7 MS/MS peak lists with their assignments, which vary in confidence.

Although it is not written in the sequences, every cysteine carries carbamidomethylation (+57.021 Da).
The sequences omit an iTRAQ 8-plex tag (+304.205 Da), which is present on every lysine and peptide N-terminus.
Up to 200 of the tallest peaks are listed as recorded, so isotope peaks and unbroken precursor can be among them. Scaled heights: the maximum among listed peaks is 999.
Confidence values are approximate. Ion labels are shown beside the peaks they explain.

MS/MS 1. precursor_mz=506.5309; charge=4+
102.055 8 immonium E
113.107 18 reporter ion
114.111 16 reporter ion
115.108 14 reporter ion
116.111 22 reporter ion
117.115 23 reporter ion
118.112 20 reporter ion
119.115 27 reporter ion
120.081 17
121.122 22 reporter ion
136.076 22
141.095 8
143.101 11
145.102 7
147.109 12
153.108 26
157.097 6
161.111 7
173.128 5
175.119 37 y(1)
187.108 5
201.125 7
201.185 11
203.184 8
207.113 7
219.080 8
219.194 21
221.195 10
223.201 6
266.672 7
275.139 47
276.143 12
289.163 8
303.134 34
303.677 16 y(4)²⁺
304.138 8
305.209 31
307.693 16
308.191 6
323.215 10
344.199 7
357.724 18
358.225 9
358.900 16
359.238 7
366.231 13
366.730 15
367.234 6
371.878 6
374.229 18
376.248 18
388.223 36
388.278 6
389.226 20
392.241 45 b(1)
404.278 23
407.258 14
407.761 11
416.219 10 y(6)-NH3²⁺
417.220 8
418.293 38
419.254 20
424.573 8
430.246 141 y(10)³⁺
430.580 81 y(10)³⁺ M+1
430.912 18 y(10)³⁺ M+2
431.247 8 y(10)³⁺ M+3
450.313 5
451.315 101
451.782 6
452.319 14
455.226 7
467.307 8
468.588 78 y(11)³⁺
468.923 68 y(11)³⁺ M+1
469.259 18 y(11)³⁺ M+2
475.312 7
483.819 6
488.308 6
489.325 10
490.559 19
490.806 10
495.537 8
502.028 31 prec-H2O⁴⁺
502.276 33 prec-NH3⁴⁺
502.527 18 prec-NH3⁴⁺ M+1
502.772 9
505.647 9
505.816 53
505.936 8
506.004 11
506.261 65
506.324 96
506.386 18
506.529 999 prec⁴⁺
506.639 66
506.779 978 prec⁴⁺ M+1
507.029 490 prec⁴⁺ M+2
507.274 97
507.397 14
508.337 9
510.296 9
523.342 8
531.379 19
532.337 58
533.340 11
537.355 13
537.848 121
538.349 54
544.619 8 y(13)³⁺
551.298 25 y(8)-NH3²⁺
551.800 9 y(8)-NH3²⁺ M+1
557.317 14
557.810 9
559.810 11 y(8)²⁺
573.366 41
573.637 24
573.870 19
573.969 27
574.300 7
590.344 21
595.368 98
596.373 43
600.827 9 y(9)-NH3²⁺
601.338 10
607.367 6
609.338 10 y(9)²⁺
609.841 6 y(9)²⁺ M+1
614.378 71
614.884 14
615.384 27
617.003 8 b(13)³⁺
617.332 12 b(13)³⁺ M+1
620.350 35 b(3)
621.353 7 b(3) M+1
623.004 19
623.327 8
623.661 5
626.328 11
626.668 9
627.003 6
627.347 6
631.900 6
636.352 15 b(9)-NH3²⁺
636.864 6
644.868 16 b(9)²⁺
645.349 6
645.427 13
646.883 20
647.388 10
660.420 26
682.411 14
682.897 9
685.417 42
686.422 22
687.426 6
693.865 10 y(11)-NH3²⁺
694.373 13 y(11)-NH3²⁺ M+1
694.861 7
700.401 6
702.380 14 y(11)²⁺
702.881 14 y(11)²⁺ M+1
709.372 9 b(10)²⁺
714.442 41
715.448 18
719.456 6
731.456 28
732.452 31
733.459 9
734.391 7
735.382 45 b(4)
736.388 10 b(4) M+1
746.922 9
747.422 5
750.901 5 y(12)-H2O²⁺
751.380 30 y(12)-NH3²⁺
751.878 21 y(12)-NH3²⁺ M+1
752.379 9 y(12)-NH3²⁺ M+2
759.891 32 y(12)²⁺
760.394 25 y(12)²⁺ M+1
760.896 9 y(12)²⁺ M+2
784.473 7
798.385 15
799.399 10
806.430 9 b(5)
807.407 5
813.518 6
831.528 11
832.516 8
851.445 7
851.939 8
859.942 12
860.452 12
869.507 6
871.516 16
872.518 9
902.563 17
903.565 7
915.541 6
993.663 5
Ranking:
#1 SIDDAVNRLEQFRR (0.80)
#2 something else (0.20)
Observed mass: 2022.094 Da

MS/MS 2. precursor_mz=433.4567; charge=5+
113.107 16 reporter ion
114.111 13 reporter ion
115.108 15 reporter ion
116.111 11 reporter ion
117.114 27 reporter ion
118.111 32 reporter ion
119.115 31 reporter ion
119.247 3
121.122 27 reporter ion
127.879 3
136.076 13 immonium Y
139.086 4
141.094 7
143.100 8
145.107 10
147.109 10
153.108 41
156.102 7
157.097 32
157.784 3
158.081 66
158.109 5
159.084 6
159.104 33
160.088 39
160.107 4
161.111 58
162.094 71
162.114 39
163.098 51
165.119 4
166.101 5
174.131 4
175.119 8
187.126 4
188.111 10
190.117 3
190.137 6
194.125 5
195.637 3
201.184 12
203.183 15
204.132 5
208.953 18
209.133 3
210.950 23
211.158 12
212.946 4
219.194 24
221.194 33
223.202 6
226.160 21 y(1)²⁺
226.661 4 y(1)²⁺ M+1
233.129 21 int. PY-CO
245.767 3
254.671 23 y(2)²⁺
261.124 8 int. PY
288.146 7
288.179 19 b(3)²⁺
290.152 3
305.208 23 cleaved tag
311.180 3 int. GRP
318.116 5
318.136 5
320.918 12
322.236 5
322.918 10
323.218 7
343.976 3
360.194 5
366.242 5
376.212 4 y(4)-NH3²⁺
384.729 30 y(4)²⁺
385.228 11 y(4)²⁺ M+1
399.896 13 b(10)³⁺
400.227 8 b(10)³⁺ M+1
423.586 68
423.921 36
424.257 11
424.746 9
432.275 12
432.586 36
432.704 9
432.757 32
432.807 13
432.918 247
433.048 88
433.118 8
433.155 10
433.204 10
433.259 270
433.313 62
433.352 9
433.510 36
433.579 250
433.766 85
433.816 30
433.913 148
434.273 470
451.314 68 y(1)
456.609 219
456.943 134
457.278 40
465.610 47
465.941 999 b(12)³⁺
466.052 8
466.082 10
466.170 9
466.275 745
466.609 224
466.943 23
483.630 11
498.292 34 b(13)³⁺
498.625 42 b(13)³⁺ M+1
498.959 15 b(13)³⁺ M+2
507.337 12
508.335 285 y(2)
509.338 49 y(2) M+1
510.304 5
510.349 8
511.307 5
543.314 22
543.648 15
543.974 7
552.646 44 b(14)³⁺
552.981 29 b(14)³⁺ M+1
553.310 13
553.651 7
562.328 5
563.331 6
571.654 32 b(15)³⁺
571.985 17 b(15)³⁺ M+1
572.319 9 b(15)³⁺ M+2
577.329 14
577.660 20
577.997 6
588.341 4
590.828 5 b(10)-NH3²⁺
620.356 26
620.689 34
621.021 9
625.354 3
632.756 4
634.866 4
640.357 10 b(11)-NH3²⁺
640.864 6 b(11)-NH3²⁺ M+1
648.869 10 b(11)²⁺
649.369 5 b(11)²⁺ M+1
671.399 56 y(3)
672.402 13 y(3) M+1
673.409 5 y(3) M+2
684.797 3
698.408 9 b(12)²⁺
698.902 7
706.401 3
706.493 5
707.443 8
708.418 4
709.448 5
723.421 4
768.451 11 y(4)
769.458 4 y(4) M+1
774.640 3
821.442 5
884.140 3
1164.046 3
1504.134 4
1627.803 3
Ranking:
#1 GGRPAGRPGSVVPYGK (0.80)
#2 something else (0.20)
Observed mass: 2162.247 Da

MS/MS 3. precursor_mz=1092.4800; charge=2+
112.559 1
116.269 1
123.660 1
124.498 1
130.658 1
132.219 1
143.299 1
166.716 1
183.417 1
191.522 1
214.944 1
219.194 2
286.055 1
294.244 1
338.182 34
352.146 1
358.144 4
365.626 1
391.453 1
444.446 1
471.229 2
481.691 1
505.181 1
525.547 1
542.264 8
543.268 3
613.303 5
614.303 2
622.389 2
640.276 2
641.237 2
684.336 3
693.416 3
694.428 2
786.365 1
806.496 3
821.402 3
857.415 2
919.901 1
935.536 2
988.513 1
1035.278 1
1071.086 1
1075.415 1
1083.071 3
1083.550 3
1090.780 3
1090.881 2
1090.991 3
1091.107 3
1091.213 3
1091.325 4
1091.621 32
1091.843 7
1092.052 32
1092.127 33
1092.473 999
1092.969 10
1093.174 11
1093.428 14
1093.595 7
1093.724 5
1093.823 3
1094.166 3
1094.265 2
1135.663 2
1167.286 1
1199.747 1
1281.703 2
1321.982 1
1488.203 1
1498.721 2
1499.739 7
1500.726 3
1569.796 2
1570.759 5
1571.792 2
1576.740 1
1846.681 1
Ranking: none found
Observed mass: 2182.945 Da

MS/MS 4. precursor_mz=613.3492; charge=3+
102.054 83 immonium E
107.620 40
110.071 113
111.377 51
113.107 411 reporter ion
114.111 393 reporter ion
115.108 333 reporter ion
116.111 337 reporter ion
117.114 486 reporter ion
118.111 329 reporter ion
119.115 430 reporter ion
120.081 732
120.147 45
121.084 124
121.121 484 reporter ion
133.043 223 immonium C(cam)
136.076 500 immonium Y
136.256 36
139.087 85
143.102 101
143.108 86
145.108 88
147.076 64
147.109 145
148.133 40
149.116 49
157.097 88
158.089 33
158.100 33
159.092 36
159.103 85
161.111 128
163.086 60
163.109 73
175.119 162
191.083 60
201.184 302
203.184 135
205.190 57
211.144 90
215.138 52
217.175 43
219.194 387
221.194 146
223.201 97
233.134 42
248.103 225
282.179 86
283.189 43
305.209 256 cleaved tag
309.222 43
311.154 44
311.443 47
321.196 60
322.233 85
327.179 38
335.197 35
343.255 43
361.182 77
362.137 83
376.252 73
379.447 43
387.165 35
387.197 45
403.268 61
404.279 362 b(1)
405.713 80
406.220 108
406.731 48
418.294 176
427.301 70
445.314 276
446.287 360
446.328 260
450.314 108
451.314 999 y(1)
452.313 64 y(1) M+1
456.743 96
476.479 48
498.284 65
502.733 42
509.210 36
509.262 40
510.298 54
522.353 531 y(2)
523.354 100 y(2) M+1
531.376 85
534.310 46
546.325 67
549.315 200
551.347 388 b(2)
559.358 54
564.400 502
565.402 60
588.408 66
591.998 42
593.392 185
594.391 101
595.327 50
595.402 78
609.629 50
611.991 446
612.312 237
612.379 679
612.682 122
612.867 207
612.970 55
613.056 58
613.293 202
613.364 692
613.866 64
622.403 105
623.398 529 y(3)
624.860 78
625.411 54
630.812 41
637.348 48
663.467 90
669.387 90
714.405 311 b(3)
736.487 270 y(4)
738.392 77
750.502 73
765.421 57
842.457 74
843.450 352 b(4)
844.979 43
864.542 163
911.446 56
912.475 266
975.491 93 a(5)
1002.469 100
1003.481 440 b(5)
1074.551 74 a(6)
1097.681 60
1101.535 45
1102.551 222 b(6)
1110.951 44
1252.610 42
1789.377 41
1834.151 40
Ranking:
#1 VFYECVLTAK (0.99)
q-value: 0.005
From protein: Uncharacterized protein (PTTT1_LOCUS42036, A0A8J9X8D2)
Location: 2-11
Observed mass: 1837.026 Da

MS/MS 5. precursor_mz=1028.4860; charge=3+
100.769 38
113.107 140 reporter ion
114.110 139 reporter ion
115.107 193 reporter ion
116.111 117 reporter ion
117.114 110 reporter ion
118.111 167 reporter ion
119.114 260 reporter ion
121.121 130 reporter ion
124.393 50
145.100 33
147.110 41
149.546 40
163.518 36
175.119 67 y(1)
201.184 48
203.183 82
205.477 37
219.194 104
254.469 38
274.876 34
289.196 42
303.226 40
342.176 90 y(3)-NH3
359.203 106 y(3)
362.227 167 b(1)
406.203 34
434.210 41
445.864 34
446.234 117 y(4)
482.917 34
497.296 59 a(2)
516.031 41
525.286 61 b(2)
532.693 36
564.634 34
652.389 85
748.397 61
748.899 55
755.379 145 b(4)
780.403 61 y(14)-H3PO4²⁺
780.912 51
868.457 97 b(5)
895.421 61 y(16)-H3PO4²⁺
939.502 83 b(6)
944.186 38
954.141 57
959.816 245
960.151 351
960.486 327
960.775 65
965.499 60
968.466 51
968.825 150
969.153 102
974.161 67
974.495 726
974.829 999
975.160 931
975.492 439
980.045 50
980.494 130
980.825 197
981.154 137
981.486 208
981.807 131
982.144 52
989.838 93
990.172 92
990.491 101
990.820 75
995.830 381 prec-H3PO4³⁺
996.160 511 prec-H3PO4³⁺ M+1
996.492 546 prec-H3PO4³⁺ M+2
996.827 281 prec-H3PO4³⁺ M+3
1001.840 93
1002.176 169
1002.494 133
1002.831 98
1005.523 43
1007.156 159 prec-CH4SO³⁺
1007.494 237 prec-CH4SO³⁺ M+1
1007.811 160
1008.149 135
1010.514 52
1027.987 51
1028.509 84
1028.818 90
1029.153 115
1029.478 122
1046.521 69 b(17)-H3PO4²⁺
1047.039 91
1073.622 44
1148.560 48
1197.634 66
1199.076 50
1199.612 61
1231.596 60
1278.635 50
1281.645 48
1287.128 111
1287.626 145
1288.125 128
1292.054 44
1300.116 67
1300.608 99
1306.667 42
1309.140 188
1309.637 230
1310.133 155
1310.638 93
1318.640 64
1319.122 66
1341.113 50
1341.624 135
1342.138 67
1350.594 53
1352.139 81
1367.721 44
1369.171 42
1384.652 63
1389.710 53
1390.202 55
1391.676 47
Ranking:
#1 GYTEIAAGETEPLRETS[+79.9663]TSM[+15.9949]ISPSR (0.45)
#2 GYTEIAAGETEPLRET[+79.9663]STSM[+15.9949]ISPSR (0.20)
#3 GYTEIAAGET[+79.9663]EPLRETSTSM[+15.9949]ISPSR (0.10)
#4 GYTEIAAGETEPLRETSTS[+79.9663]M[+15.9949]ISPSR (0.10)
#5 something else (0.15)
The peaks do not settle the modification site.
Observed mass: 3082.436 Da

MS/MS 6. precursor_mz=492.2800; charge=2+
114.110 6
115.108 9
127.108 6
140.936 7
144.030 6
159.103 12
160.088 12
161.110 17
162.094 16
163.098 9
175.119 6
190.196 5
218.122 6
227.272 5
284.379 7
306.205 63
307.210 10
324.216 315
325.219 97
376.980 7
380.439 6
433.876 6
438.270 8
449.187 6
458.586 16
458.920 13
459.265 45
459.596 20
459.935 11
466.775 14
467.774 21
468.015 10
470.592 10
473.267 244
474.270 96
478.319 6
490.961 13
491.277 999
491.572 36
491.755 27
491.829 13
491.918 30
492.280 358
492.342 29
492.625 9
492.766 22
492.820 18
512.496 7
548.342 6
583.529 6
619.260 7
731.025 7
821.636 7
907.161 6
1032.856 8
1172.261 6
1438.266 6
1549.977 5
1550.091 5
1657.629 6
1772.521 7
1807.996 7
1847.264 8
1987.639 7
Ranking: no peptide assigned
Observed mass: 982.545 Da

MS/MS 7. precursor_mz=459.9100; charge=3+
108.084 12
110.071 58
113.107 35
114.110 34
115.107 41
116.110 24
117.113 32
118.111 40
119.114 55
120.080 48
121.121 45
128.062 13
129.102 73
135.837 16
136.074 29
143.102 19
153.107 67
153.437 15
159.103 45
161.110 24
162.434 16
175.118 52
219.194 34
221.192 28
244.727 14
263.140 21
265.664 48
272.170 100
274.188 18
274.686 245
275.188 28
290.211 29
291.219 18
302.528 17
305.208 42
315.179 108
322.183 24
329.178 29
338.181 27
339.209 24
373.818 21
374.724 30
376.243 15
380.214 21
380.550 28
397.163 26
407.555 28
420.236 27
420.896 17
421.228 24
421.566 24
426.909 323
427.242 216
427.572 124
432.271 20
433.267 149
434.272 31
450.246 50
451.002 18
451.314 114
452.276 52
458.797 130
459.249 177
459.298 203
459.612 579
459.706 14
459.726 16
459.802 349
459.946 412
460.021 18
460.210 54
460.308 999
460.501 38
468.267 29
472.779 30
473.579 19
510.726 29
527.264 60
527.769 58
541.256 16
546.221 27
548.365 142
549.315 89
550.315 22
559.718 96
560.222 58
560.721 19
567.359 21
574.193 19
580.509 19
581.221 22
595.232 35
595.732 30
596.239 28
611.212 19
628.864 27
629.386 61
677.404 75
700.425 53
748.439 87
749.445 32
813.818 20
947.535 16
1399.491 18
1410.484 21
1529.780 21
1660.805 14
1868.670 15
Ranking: no peptide assigned
Observed mass: 1376.708 Da

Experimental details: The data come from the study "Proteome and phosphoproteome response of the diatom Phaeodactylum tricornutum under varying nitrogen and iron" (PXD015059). Sampled organism(s): Phaeodactylum tricornutum. Protease used: trypsin. Mass spectrometer used: LTQ Orbitrap Velos.